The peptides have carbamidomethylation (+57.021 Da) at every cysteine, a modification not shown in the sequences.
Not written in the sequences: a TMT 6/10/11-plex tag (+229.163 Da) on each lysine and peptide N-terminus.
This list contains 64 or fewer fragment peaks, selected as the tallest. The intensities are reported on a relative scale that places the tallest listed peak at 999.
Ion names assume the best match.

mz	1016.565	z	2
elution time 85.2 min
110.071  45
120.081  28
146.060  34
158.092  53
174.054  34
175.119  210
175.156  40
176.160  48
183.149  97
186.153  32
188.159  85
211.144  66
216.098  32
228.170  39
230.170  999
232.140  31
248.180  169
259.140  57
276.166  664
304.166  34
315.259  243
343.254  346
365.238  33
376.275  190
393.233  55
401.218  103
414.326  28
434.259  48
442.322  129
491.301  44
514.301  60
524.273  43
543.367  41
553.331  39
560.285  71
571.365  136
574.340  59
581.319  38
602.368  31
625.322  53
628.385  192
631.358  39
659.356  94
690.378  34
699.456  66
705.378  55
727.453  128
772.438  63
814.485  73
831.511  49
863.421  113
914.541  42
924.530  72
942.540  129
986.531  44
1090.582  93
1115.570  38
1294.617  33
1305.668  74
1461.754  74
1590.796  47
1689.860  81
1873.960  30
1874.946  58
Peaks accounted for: 230.170 tag ion | 276.166 y2 | 343.254 b1 | 315.259 a1 | 175.119 y1 | 628.385 b4 | 571.365 b3 | 442.322 b2 | 942.540 b7 | 727.453 b5 | 863.421 y7-NH3 | 401.218 internal PIW(+3.99) | 183.149 internal PI-CO | 1090.582 y9 | 1689.860 y15 | 1461.754 y13 | 1305.668 y11 | 814.485 b6 | 924.530 b7-H2O | 699.456 a5 | 211.144 internal PI | 514.301 internal PIW(+3.99)L | 259.140 y2-NH3 | 158.092 y1-NH3 | 1590.796 y14 | 543.367 a3 | 304.166 internal IW(+3.99) | 690.378 y6 | 216.098 internal SQ | 414.326 a2
ID: IVEGVSQPIW(+3.99)LVSDTR (prob. 0.90)
Modified residues: oxidation to kynurenine on W10; Calculated mass: 2031.1203 Da; Matched intensity: 71%; Bond coverage: 10 of 15; Protein's organism: Mus musculus; Precursor neutral mass: 2031.115 Da; Order not shown by the fragments: P8-W10, L11-D14

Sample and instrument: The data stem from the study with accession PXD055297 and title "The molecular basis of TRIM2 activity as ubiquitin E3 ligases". The study covers Homo sapiens and Mus musculus. Enzyme used for proteolysis: trypsin. Dissociation method: HCD.